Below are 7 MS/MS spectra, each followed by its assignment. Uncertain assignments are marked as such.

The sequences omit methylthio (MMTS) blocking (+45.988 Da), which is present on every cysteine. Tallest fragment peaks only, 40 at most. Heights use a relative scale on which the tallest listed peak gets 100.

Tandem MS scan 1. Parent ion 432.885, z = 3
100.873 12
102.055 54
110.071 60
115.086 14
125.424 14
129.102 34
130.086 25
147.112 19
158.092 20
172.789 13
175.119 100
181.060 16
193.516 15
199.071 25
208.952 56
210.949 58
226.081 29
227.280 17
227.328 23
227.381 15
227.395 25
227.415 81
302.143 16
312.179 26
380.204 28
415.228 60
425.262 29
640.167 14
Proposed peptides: no peptide assigned

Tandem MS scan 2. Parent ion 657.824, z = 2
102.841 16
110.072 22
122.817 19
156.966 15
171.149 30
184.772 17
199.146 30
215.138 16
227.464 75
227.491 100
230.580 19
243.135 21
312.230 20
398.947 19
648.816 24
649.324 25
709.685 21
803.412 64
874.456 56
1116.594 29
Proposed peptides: no reliable match

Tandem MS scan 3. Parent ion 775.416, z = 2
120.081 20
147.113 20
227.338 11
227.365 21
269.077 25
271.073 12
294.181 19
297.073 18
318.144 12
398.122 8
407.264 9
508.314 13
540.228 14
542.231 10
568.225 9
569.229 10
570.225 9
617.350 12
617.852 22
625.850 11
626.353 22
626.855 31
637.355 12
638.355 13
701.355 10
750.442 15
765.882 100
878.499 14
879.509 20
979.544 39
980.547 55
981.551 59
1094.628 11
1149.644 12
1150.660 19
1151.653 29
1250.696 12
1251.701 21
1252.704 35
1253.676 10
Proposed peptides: unknown

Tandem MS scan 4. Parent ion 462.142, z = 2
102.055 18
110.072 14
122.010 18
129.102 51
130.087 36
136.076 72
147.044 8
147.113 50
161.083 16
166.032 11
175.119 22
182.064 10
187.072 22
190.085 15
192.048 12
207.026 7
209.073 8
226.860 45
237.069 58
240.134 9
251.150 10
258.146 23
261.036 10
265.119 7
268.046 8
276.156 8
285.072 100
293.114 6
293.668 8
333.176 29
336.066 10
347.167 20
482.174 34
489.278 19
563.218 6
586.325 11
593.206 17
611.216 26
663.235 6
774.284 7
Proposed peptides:
1. CYECGEK: 0.98
Modified residues: only the fixed ones
Monoisotopic mass: 922.2693 Da
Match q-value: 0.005
Explained peaks:
mz,ion
102.055,Imm-E
122.010,a1
129.102,y1-H2O
130.087,y1-NH3
136.076,Imm-Y
147.113,y1
187.072,internal-GE
207.026,internal-CG
258.146,y2-H2O
265.119,internal-YE-CO
276.156,y2
285.072,a2
293.114,internal-YE
333.176,y3
336.066,internal-ECG
482.174,y4
593.206,y5-H2O
611.216,y5
774.284,y6

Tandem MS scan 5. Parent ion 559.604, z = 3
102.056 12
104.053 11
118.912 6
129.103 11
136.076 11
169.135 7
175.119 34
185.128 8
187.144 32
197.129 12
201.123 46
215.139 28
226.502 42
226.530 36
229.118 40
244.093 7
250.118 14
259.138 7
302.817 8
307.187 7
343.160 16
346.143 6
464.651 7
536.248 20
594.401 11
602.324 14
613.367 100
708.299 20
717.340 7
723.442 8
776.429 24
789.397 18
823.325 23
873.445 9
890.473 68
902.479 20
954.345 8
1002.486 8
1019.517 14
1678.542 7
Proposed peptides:
1. VAKPVVEMDGDEMTR: 0.90
Modified residues: none
Monoisotopic mass: 1675.7909 Da
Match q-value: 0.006
Explained peaks:
mz,ion
102.056,Imm-E
104.053,Imm-M
175.119,y1
259.138,y2-NH3
346.143,y6-NH3^2+
536.248,y4
594.401,b6
708.299,y6
723.442,b7
823.325,y7

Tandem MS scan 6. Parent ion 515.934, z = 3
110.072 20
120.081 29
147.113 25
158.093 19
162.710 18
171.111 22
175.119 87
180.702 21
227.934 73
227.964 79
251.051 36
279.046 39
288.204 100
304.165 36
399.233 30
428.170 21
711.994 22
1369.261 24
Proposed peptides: unidentified

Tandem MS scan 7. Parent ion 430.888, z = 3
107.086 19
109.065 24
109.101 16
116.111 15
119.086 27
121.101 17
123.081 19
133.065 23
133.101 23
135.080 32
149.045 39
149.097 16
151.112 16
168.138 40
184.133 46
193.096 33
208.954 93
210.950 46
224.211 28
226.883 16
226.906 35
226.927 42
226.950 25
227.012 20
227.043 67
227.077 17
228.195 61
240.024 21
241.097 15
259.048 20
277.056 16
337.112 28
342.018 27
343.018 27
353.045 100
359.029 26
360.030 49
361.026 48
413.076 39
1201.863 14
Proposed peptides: no confident match

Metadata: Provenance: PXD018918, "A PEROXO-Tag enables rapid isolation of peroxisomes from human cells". The sample was obtained from Homo sapiens. The study introduces a peroxisome-targeted 3XHA epitope tag (PEROXO-Tag) and an anti-HA immunoprecipitation workflow for rapid isolation of peroxisomes from HEK293T cells, characterised by proteomics. Protease for the digest: trypsin. Instrument for these spectra: Q Exactive HF-X.